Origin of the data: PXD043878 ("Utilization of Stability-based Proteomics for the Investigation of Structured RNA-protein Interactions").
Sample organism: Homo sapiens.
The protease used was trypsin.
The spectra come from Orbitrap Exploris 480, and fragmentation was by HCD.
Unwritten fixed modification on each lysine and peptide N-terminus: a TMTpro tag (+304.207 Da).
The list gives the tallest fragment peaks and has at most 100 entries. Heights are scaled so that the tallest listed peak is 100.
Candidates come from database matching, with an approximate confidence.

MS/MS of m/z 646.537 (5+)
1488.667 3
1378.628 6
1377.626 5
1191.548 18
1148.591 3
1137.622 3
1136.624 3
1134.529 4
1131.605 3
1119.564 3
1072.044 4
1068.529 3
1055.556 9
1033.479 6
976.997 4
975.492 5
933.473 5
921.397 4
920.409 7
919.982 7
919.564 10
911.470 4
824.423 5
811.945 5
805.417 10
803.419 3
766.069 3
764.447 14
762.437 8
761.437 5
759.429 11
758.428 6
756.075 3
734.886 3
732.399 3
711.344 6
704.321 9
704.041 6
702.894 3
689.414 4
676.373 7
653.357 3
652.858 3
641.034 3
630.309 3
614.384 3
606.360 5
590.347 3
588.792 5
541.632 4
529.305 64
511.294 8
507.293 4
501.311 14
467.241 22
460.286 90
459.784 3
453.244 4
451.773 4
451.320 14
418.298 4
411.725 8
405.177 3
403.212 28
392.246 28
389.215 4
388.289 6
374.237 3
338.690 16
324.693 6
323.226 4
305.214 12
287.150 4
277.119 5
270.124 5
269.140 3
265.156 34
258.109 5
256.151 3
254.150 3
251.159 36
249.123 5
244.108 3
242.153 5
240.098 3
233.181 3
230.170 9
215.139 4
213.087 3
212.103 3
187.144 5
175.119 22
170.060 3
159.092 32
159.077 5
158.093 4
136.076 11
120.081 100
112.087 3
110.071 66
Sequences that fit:
* SHFEQWGTLTDCVVMRDPNTKR [99%]
Mods: only the fixed ones; Bonds covered: 12 of 21; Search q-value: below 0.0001; Neutral mass: 3227.649 Da
Assignments: 110.071 [immonium H]; 112.087 [immonium R-NH3]; 120.081 [immonium F]; 158.093 [y1-NH3]; 159.077 [int GT]; 159.092 [immonium W]; 175.119 [y1]; 187.144 [int TL-CO]; 212.103 [int PN]; 213.087 [int DP]; 215.139 [int TL]; 240.098 [int EQ-H2O]; 244.108 [int WG]; 249.123 [int FE-CO]; 256.151 [b2-H2O 2+]; 258.109 [int EQ]; 265.156 [b2 2+]; 277.119 [int FE]; 305.214 [cleaved tag]; 338.690 [b3 2+]; 392.246 [b1]; 403.212 [b4 2+]; 405.177 [int FEQ]; 451.773 [y5-NH3 2+]; 460.286 [y5 2+]; 467.241 [b5 2+]; 501.311 [a2]; 507.293 [y10 3+]; 511.294 [b2-H2O]; 529.305 [b2]; 541.632 [y11 3+]; 588.792 [b7 2+]; 630.309 [b8-H2O 2+]; 652.858 [y8-NH3 2+]; 653.357 [y8-NH3 2+ isotope]; 676.373 [b3]; 704.041 [y16 3+]; 766.069 [y17 3+]; 805.417 [b4]; 811.945 [y11 2+]; 911.470 [y13-NH3 2+]; 919.564 [y5]; 919.982 [y13 2+]; 933.473 [b5]; 1055.556 [y16 2+]; 1119.564 [b6]; 1148.591 [y17 2+]